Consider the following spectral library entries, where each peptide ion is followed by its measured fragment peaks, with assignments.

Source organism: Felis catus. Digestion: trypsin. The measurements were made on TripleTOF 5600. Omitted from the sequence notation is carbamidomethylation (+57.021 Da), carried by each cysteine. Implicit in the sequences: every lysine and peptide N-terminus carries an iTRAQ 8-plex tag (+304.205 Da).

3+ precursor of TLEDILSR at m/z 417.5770
102.06 11 immonium E
130.06 13
143.12 20
145.11 11
153.11 22
158.09 15 y(1)-NH3
159.09 31
170.06 7
175.12 36 y(1)
187.14 7
201.12 31 internal LS
201.18 16
203.18 7
215.14 8
219.19 9
227.07 7 internal ED-H2O
229.12 9 internal DI
245.08 10 internal ED
245.12 24 y(2)-NH3
262.15 30 y(2)
272.12 9
305.21 10 intact tag
357.22 7 y(3)-H2O
358.16 8 internal LED
358.21 17 y(3)-NH3
362.23 22
375.24 64 y(3)
388.25 100
406.26 42 b(1)
419.25 7
451.32 7
488.32 49 y(4)
491.34 6 a(2)
501.33 12 b(2)-H2O
508.34 17
519.34 25 b(2)
603.34 58 y(5)
714.38 11 y(6)-H2O
732.38 29 y(6)
763.41 26 b(4)
Match confidence: confident

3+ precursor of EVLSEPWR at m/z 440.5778
112.09 4 immonium R-NH3
125.07 5
130.10 3
136.08 4
139.09 5
141.09 4
143.10 7
145.10 7
147.11 5
149.12 4
158.09 8 y(1)-NH3
159.09 13 immonium W
162.09 4
175.12 29 y(1)
189.09 4
201.18 8
205.19 4
227.10 4 internal EP
256.15 9
284.14 10
304.23 4
305.21 21
327.14 7
344.17 8 y(2)-NH3
361.20 10 y(2)
371.24 4
376.25 4
406.26 7 a(1)
434.25 100 b(1)
435.24 4 y(7)-NH3^2+
451.31 5
458.25 40 y(3)
459.24 5
487.31 4
505.32 12 a(2)
533.32 52 b(2)
569.28 4 y(4)-H2O
674.31 29 y(5)
674.34 7
787.38 5
Match confidence: confident

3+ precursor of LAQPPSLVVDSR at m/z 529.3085
110.07 17
136.08 62
139.09 19
141.09 19
143.10 26
143.11 16
145.11 22
158.09 41 y(1)-NH3
163.10 16
175.12 100 y(1)
201.18 40
205.19 20
219.19 25
262.15 69 y(2)
274.19 27
305.20 19
305.21 26 intact tag
305.21 36
323.22 23
390.30 17 a(1)
418.29 85 b(1)
420.23 19
433.27 48
434.26 18
451.31 24
456.30 27
489.33 31 b(2)
533.33 16
561.32 47
562.34 22
575.31 17 y(5)
617.38 26 b(3)
619.30 18
775.42 16 y(7)
775.44 20
860.46 20
872.46 28 y(8)
872.51 17
1033.56 20
1159.75 17
Match confidence: confident

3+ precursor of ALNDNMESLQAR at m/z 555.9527
136.08 59
143.08 33
143.11 18
145.11 23
147.11 20
158.08 23
158.09 31 y(1)-NH3
162.10 24
163.10 27
171.08 31
175.12 67 y(1)
201.18 28
203.18 22
305.21 41 intact tag
322.19 24
329.19 24
376.25 100 b(1)
418.30 25
434.25 50
489.32 25
489.34 21
491.28 79
530.27 17
574.34 73 y(5)
575.33 21
610.35 30
610.37 21
633.36 17
638.34 22
646.38 17
703.38 29 y(6)
718.41 23 b(4)
745.40 54
745.40 21
745.44 17
808.43 20
832.45 29 b(5)
858.43 22
858.45 22
858.46 23
Match confidence: confident

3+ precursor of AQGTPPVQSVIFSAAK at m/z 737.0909
147.11 8
198.09 13
201.19 14
203.19 14
205.19 10
219.20 10
221.20 10
223.20 13
294.18 12 internal PPV
305.21 9 intact tag
325.19 7
371.22 8
376.23 10
376.25 18 b(1)
422.24 30 internal PPVQ
451.31 43 y(1)
491.25 17
491.27 25
504.31 14 b(2)
509.28 12
522.32 9
522.34 26
522.36 13 y(2)
561.32 12 b(3)
593.39 16 y(3)
618.34 8
634.37 18 a(4)
644.34 25
644.36 45 b(4)-H2O
662.37 100 b(4)
662.39 30
680.40 16
680.42 16 y(4)
827.48 26 y(5)
955.52 18
955.55 29 b(7)
1152.60 15
1152.63 15 b(9)-H2O
1152.64 12
1170.64 10 b(9)
Match confidence: confident